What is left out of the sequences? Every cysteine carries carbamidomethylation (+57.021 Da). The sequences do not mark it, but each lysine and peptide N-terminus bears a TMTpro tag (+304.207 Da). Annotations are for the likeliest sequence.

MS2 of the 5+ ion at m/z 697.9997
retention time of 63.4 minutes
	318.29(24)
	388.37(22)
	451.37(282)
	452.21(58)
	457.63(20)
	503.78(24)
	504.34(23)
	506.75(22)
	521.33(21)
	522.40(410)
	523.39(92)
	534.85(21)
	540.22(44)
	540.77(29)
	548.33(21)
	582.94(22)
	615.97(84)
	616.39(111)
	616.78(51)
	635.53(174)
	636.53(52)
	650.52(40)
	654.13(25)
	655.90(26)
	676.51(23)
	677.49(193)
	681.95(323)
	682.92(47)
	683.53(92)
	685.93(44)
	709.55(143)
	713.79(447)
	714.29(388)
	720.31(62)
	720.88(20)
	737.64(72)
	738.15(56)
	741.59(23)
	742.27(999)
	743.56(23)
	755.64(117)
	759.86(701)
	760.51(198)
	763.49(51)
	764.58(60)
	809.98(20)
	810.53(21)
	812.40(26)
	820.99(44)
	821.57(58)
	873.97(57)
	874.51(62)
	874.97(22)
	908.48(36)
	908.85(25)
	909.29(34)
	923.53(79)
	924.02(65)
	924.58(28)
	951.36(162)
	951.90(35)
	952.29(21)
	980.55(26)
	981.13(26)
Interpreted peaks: {"451.37": "y1", "522.40": "y2", "635.53": "y3", "763.49": "y5", "737.64": "b1", "759.86": "b8++", "951.36": "b18+++", "709.55": "a1", "452.21": "y1 isotope", "523.39": "y2 isotope", "636.53": "y3 isotope"}
Top hit: KTCTTVAFTQVNSEDKGALAK
Probability correct: 99%
Theoretical neutral mass: 3484.9706 Da; Mass error: -2.4 ppm; Cleavages seen: 6 of 20; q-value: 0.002; Organism: Homo sapiens; Neutral mass: 3484.962 Da; Order taken from the database: T2-F8, T9-K16, G17-A18

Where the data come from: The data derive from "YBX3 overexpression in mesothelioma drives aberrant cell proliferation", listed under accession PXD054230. Organism: Homo sapiens. Experimental condition: material: cultured cells; mixed conditions: mesothelioma patient-derived cell lines 7T, 8T, 13T and healthy primary control cells. Protease for the digest: trypsin. Instrument = Orbitrap Fusion Lumos; fragmentation = CID. Low-resolution MS/MS; allow 0.5 m/z on fragment masses.